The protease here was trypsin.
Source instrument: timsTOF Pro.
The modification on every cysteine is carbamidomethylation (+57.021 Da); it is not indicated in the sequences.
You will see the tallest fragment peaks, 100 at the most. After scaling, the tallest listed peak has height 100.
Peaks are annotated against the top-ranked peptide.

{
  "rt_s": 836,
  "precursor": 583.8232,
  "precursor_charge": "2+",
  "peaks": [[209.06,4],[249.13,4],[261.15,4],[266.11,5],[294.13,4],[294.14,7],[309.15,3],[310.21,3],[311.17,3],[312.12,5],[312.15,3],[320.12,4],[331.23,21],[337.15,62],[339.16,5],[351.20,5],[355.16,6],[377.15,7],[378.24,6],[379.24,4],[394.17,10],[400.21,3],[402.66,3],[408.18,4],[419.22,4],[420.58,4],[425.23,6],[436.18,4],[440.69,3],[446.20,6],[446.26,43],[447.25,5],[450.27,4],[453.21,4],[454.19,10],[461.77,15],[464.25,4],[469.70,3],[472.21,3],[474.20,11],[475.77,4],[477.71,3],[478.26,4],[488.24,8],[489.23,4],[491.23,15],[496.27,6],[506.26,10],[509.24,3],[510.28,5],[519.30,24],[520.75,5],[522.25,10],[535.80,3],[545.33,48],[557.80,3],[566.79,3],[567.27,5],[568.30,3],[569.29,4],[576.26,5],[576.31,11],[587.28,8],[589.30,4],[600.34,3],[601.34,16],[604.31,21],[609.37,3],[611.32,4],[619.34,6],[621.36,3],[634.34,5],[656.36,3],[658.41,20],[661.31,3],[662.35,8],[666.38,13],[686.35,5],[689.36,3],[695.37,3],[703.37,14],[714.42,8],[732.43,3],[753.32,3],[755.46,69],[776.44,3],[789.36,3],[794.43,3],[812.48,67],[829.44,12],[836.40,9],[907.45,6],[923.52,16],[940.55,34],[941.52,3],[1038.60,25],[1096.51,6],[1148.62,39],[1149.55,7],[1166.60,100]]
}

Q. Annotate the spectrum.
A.
mz,ion
331.23,y3
446.26,y4
545.33,y5
658.41,y6
755.46,y7
378.24,y7++
812.48,y8
940.55,y9
519.30,y10++
355.16,b3
907.45,b9
923.52,y9-NH3
461.77,y9-H2O++
337.15,b3-H2O
394.17,b4-H2O
491.23,b5-H2O
604.31,b6-H2O
703.37,b7-H2O
310.21,int(PLV)

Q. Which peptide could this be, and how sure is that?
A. EPQGPLVDAIK (prob. 0.99)

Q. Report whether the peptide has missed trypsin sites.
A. The peptide contains none.

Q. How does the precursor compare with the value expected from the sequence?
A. Error -2.1 ppm vs. calculated m/z 583.8244.

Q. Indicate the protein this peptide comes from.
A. Superoxide dismutase (Amuc_1592, B2ULM5), residues 104 to 114.